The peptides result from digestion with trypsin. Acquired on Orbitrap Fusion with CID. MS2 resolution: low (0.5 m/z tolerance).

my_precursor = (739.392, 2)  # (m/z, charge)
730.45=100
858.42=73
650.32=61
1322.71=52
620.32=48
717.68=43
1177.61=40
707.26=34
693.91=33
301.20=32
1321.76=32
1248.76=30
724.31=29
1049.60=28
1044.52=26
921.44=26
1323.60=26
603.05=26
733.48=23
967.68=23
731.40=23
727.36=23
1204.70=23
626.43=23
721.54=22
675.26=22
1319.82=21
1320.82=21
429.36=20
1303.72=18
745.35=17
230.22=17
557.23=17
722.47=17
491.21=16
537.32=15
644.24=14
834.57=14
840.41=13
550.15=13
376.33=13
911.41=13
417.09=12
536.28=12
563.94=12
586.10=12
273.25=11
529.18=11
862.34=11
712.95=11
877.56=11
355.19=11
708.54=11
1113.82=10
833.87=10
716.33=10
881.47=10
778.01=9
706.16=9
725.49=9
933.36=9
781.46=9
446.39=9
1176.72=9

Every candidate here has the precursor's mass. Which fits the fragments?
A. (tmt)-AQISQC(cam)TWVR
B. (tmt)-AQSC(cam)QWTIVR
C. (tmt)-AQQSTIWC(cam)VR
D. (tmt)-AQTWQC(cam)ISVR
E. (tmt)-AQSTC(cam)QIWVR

Answer: C ((tmt)-AQQSTIWC(cam)VR). b and y ions matched: 7 for A, 6 for B, 15 for C, 7 for D and 6 for E.

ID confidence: very strong
Marked peaks: 273.25 -> a1, 301.20 -> b1, 429.36 -> b2, 529.18 -> a3, 557.23 -> b3, 620.32 -> y4, 626.43 -> b4-18, 644.24 -> b4, 716.33 -> y5-17, 727.36 -> b5-18, 730.45 -> precursor-18^2+, 733.48 -> y5, 745.35 -> b5, 834.57 -> y6, 840.41 -> b6-18, 858.42 -> b6, 921.44 -> y7, 1044.52 -> b7, 1049.60 -> y8, 1177.61 -> y9, 1204.70 -> b8, 1303.72 -> b9